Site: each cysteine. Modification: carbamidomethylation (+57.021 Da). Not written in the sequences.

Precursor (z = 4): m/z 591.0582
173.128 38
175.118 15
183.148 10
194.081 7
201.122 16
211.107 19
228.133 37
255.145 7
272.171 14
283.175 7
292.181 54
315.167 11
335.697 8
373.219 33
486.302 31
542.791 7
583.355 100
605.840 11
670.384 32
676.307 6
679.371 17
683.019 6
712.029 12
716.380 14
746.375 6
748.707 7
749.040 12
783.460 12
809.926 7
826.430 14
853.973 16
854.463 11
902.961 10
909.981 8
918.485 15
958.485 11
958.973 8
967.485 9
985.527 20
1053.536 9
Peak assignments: {"175.12": "y1+", "272.17": "y2+", "373.22": "y3+", "486.30": "y4+", "583.36": "y5+", "292.18": "y5++", "670.38": "y6+", "335.70": "y6++", "985.53": "y9+", "605.84": "y11++", "809.93": "y14++", "902.96": "y16++", "967.49": "y17++", "683.02": "y18+++", "712.03": "y19+++", "228.13": "b2+", "315.17": "b3+", "255.15": "y2-NH3+", "283.18": "y5-H2O++", "853.97": "y16-H3PO4++", "918.49": "y17-H3PO4++", "958.49": "y17-H2O++", "958.97": "y17-NH3++", "211.11": "b2-NH3+", "173.13": "SL-CO internal", "201.12": "SL internal"}
Best hit: VQSLEGEKLS[+79.9663]PKSDISPLTPR (confidence 99%)
Mods: phosphorylation on S10
Formula: C99H170N27O37P
Calculated monoisotopic mass: 2360.1989 Da
Explained intensity: 80%
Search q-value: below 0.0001
Protein match: Microtubule-associated protein 1B (Map1b, P14873)
Neutral mass: 2360.204 Da
Residues the ladder does not order: V1-Q2, G6-E7, K8-S10, P11-K12, S13-I15

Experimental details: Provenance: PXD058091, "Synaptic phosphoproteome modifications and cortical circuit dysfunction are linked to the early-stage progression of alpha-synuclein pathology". The sample material stems from Mus musculus. Conditions of this sample: strain: C57; material: sensorimotor cortex homogenate; treatment: alpha-synuclein preformed fibrils; time: 3 months post-injection; extract: phosphopeptide enrichment (PolyMAC). enzyme=trypsin. The peptide ions were fragmented by HCD; the mass spectrometer was Orbitrap Fusion Lumos.